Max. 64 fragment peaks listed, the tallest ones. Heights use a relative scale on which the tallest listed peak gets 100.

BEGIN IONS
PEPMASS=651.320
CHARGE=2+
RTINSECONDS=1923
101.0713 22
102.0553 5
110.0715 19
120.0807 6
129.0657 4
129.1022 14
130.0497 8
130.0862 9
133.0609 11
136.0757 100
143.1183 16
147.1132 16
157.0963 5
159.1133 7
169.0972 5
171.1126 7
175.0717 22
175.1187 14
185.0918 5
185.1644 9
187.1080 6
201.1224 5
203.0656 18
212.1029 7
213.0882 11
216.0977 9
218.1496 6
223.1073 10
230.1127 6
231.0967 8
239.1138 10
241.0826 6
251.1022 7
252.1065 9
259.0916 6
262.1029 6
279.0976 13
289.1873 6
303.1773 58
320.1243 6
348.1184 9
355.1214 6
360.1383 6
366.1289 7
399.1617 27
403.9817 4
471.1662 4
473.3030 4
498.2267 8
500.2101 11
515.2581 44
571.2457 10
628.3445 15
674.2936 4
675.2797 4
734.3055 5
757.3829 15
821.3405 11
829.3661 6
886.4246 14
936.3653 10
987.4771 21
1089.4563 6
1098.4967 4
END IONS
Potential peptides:
1) VSQTEEIPDQR - 0.99
Share of listed intensity explained: 32% | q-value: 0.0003 | From protein: Calmodulin-regulated spectrin-associated protein 1 (Camsap1, A2AHC3) | Residues the ladder does not order: V1-S2, P8-D9
Fragment ions: y1+ = 175.1187; y2+ = 303.1773; y4+ = 515.2581; y5+ = 628.3445; y6+ = 757.3829; y7+ = 886.4246; y8+ = 987.4771; b2+ = 187.1080; b6+ = 674.2936; y4-NH3+ = 498.2267; y9-NH3+ = 1098.4967; b2-H2O+ = 169.0972; a2+ = 159.1133; int. TEE = 360.1383; immonium Q = 101.0713; immonium E = 102.0553

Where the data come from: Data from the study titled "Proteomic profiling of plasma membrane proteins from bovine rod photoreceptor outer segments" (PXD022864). Organisms in this study: Bos taurus and Mus musculus. Sample details: material: retina serial section; section number: 3. The proteins underwent trypsin digestion. These are HCD spectra acquired on Q Exactive HF.